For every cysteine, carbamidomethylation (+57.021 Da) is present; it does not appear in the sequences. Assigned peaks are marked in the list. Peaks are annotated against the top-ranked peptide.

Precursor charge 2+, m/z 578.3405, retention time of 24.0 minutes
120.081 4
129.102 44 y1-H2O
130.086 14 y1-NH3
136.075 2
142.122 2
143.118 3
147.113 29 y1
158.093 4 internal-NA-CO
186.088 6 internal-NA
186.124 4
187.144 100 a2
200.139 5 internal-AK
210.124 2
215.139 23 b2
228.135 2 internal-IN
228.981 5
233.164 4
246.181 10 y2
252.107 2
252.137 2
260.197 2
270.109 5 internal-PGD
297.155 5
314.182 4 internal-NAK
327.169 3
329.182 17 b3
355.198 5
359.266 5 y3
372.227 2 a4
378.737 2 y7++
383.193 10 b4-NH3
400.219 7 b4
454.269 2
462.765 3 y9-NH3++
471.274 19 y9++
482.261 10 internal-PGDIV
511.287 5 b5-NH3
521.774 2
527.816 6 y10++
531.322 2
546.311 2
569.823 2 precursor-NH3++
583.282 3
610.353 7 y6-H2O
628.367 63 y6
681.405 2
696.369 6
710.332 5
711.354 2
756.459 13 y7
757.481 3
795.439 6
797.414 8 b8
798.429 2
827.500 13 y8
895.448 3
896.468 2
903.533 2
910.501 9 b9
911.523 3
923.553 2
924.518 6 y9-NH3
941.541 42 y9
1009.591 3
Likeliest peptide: TINAKPGDIVK (99%)
Modifications: none
Precursor error: +0.5 ppm
Matched intensity: 84%
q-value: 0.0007
Measured neutral mass: 1154.666 Da
Residues the ladder does not order: P6-D8

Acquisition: The sample: organism: Metallosphaera javensis and Candidatus Micrarchaeota ARM-1; material: whole cells; treatment: co-culture with symbiont ARM-1. Proteolytic enzyme: trypsin. Fragment spectra were generated by HCD and measured on Orbitrap Exploris 480.